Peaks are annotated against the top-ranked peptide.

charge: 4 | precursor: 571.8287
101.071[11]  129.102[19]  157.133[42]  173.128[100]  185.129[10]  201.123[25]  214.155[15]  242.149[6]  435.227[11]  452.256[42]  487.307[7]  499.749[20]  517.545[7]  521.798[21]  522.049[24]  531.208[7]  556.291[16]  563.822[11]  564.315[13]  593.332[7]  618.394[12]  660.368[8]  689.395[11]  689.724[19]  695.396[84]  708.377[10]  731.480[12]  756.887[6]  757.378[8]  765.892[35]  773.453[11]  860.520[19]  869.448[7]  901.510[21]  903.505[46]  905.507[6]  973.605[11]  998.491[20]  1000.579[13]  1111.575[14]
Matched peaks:
618.394 y5
731.480 y6
860.520 y7
973.605 y8
487.307 y8++
695.396 y18+++
521.798 y18++++
201.123 b2
129.102 y1-H2O
173.128 a2
101.071 Q immonium
522.049 y18++++ isotope
Peptide call: TVPVRNLSSDELLELSKKQK
Est. probability: 0.90
Modifications: none
Theoretical neutral mass: 2283.2798 Da
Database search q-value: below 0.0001
Protein match: Phosphoribosylformylglycinamidine synthase subunit PurL (purL, B2UP02)
Residues: 8-27
Protein's organism: Akkermansia muciniphila
Probable co-eluting peptide: AIDTENAVQLEDLKR, charge 3, m/z 572.30; its peaks: b2 185.129, y5 660.368, y6 773.453, y7 901.510, y8 1000.579

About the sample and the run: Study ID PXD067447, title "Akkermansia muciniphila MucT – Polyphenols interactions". The analysed material came from Akkermansia muciniphila ATCC BAA-835. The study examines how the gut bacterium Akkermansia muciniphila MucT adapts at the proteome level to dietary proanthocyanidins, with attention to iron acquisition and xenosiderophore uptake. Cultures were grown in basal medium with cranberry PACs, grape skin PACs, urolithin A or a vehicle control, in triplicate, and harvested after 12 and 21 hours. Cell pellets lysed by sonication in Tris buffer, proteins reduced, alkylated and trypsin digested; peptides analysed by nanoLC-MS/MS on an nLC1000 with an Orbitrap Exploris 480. Sample conditions: strain: MucT (ATCC BAA-835); material: cells; medium: basal medium; treatment: vehicle control; time: 12 h. The digestion used trypsin. Acquisition details: instrument Orbitrap Exploris 480, fragmentation HCD.